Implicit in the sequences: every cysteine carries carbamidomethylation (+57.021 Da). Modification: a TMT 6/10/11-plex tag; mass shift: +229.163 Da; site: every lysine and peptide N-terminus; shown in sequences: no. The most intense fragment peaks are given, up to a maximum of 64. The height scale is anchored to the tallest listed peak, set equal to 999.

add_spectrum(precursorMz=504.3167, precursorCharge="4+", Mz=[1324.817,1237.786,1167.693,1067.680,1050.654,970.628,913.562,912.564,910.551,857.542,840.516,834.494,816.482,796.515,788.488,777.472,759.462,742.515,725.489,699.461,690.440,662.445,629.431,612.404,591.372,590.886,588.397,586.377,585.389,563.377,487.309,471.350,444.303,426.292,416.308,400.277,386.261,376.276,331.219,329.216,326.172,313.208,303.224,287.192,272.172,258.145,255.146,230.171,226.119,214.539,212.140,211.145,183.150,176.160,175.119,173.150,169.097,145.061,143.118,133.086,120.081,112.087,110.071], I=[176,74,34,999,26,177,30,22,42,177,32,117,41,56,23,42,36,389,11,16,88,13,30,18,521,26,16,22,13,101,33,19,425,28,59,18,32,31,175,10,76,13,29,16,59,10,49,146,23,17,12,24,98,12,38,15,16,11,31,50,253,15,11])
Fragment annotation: 175.119 y1 +R, 272.172 y2 +P, 629.431 y3 +K, 742.515 y4 +I, 857.542 y5 +D, 970.628 y6 +L, 1067.680 y7 +P, 590.886 y8^2 +L, 1237.786 y9 +G, 1324.817 y10 +S, 331.219 b1 +T, 444.303 b2 +L, 591.372 b3 +F, 690.440 b4 +V, 777.472 b5 +S, 834.494 b6 +G, 255.146 y2-17, 612.404 y3-17, 725.489 y4-17, 840.516 y5-17, 1050.654 y7-17, 426.292 b2-18, 759.462 b5-18, 816.482 b6-18, 303.224 a1, 416.308 a2, 563.377 a3, 662.445 a4, 145.061 internal-SG, 183.150 internal-LP-28, 211.145 internal-LP, 258.145 internal-SGL, 326.172 internal-PLD, 471.350 internal-IK, 586.377 internal-DIK, 699.461 internal-LDIK, 796.515 internal-PLDIK, 112.087 immonium R-17, 120.081 immonium F, 230.171 cleaved tag
Sequences that fit:
#1 TLFVSGLPLDIKPR: 99%
PTMs: only the fixed ones | Formula: C89[13C]8H162N20[15N]2O23 | Calculated mass: 2013.2392 Da | Precursor error: -0.8 ppm | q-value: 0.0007 | Organism: Homo sapiens | Precursor neutral mass: 2013.238 Da

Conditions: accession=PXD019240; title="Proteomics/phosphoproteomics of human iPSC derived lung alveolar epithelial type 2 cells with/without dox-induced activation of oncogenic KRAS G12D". Taxon: Homo sapiens. Sample conditions: strain: iPSC line with NKX2-1 GFP and SFTPC tdTomato reporters; material: iPSC-derived alveolar epithelial type 2 cells; genotype: doxycycline-inducible KRAS G12D in AAVS1; extract: whole proteome; tmt mix: doxycycline vs vehicle. Protease: trypsin. Acquisition instrument: Q Exactive HF-X. These are deconvoluted peaks, so an ion of higher charge, the precursor included, can appear at its 1+ m/z.